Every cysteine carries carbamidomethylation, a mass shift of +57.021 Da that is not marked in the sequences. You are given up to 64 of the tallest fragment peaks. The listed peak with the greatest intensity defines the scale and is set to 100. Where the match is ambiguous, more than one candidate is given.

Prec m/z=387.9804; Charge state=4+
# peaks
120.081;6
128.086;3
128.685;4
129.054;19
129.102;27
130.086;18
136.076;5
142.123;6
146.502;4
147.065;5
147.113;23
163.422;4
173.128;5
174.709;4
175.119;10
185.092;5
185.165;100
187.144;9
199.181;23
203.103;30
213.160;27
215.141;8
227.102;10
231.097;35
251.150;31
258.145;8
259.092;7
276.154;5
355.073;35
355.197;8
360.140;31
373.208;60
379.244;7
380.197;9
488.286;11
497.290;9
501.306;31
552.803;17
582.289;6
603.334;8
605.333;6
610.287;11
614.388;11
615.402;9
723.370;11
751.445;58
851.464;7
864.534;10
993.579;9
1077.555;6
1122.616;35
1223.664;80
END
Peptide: VIITEELHLKPEK (confident)
Modified residues: none; Precursor mass error: +0.1 ppm; Protein match: Protein abrupt-like (LOC113494994, A0A7E5VM02); Location: 335-347; Taxon: Trichoplusia ni; Neutral mass: 1547.892 Da
Peak annotations:
mz,ion
147.113,y1
276.154,y2
373.208,y3
501.306,y4
614.388,y5
751.445,y6
864.534,y7
993.579,y8
497.290,y8^2
1122.616,y9
1223.664,y10
213.160,b2
129.102,y1-H2O
130.086,y1-NH3
258.145,y2-H2O
355.197,y3-H2O
488.286,y8-H2O^2
552.803,y9-H2O^2
603.334,y10-H2O^2
185.165,a2
187.144,int. IT-CO
203.103,int. TE-CO
215.141,int. IT
227.102,int. PE
231.097,int. TE
251.150,int. LH
259.092,int. EE
360.140,int. TEE
379.244,int. HLK

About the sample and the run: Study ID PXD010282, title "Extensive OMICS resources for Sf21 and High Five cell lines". Species listed for the study: Spodoptera frugiperda and Trichoplusia ni. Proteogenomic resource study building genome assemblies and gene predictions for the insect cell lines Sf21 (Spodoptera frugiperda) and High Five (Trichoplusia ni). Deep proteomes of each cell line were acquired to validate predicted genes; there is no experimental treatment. Conditions of this sample: strain: High Five; material: cells; extract: tryptic peptides, high pH reversed-phase prefractionated; method: MaxQuant Andromeda peak list, HCD FTMS. The enzyme used for digestion was trypsin. Fragment peaks have been charge-reduced to 1+ wherever their charge could be determined.